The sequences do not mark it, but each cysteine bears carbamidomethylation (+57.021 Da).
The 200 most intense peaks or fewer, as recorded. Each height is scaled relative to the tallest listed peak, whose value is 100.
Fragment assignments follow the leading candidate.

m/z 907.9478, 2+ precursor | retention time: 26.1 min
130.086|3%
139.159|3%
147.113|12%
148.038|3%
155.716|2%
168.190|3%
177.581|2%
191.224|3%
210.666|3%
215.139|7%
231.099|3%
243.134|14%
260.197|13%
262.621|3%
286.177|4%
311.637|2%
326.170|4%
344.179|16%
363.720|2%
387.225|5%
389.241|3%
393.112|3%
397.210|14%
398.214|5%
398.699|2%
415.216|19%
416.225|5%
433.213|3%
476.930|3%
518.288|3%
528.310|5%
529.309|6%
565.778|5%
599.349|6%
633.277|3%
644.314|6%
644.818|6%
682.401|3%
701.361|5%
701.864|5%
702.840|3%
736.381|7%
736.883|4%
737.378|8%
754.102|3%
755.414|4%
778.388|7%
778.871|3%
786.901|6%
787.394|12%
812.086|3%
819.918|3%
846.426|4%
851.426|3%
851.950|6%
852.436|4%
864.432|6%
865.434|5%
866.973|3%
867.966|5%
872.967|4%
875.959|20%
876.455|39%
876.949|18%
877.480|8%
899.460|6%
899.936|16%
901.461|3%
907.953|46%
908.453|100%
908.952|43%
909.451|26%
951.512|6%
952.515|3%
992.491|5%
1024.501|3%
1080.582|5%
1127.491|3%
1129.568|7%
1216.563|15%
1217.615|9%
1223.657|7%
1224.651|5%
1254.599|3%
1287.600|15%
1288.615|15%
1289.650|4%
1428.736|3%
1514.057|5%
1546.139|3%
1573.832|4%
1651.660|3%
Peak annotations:
parent^2+	907.953
parent-CH4SO^2+ isotope	876.455
parent-CH4SO^2+	875.959
b4	415.216
parent-CH4SO^2+ 2nd isotope	876.949
b3	344.179
y11 isotope	1288.615
y11	1287.600
y10	1216.563
b4-H2O	397.210
b2	243.134
y2	260.197
y1	147.113
a2	215.139
y14-NH3^2+	778.388
y11^2+ isotope	644.818
y11^2+	644.314
y7	864.432
y14^2+	786.901
b6	599.349
b5	528.310
b4-H2O isotope	398.214
y8	992.491
y7 isotope	865.434
a4	387.225
b3-H2O	326.170
int(TAI)	286.177
y15^2+	851.426
y1-NH3	130.086
y4	518.288
y3	389.241
First choice: LETAIASHQQAM[+15.9949]EELK
Probability: 99%
Bond coverage: 12 of 15 | Source protein: CAP-Gly domain-containing linker protein 1 (CLIP1, P30622) | Position in protein: 627-642 | Protein's organism: Homo sapiens | Residues whose order the peaks leave open: S7-H8, Q10-M12

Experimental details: Sampled organism(s): Homo sapiens. Protein digestion was performed with trypsin. Which fragmentation method? HCD.